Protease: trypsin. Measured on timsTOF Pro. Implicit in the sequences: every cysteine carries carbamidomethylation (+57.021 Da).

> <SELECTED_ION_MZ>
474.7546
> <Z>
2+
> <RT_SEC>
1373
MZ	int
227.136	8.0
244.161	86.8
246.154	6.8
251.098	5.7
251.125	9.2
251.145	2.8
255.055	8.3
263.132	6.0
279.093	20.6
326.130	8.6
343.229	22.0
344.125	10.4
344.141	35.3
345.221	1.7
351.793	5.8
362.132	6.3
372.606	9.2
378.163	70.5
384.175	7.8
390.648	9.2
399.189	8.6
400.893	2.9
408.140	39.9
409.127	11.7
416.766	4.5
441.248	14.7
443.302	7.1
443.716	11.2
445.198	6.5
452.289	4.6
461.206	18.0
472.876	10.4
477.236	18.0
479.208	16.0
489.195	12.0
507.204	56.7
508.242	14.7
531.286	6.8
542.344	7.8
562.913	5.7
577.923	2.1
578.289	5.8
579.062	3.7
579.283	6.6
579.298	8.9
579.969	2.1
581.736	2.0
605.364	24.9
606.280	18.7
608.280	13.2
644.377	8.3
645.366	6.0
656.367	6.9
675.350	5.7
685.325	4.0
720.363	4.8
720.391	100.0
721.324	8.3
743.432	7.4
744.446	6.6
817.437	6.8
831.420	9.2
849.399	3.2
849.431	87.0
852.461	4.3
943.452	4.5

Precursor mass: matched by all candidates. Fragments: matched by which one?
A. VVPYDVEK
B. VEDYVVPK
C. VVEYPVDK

B: VEDYVVPK.

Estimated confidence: secure, 99%
Peaks accounted for: 244.16: y2, 343.23: y3, 605.36: y5, 720.39: y6, 849.43: y7, 344.14: b3, 507.20: b4, 606.28: b5, 227.14: y2-NH3, 831.42: y7-H2O, 326.13: b3-H2O, 489.20: b4-H2O, 479.21: a4, 279.09: int. DY, 378.16: int. DYV, 408.14: int. EDY